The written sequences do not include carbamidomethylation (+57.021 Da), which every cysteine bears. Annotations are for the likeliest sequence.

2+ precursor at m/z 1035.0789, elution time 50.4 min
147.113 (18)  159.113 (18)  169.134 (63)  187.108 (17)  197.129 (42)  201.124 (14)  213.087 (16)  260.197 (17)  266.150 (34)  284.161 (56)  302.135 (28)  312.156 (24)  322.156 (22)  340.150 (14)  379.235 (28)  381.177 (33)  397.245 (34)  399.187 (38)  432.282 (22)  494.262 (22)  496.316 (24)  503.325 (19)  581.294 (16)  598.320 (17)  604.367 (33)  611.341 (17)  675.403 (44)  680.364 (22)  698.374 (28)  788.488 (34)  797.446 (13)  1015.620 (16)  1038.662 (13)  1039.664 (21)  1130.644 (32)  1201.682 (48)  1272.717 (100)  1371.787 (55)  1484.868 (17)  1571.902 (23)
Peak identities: [(147.113, "y1"), (260.197, "y2"), (432.282, "y4"), (604.367, "y6"), (675.403, "y7"), (788.488, "y8"), (1015.620, "y10"), (1130.644, "y11"), (1201.682, "y12"), (1272.717, "y13"), (1371.787, "y14"), (1484.868, "y15"), (1571.902, "y16"), (187.108, "b2"), (302.135, "b3"), (399.187, "b4"), (698.374, "b7"), (797.446, "b8"), (381.177, "b4-H2O"), (680.364, "b7-H2O"), (159.113, "a2"), (169.134, "PV-CO internal"), (197.129, "PV internal"), (201.124, "SL internal"), (213.087, "DP internal"), (266.150, "PVS-H2O internal"), (284.161, "PVS internal"), (312.156, "VDP internal"), (397.245, "PVSL internal"), (496.316, "PVSLV internal")]
Putative IDs:
- SVDPVSLVAADQVIATATALK (confident, 99%)
Calculated monoisotopic mass: 2068.1416 Da; Error: +0.8 ppm; Matched intensity: 84%; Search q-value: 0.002; Source protein: Large ribosomal subunit protein uL4 (rplD, A0A177N287); Cleavage: one end was not made by the enzyme

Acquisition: The sample was prepared from Methylomonas sp. Cell lysate proteins (100 µg) in TEAB reduced with DTT, alkylated with IAA, trypsin-digested, desalted on Oasis HLB; nanoLC on PepMap C18 50 cm, 130 min gradient; Q Exactive Plus positive mode, data-dependent top 12. Recorded for this sample: strain: DH-1; material: cells; medium: nitrate mineral salts medium with 20% methane. Digest: trypsin. Instrument: Q Exactive Plus (fragmentation by HCD).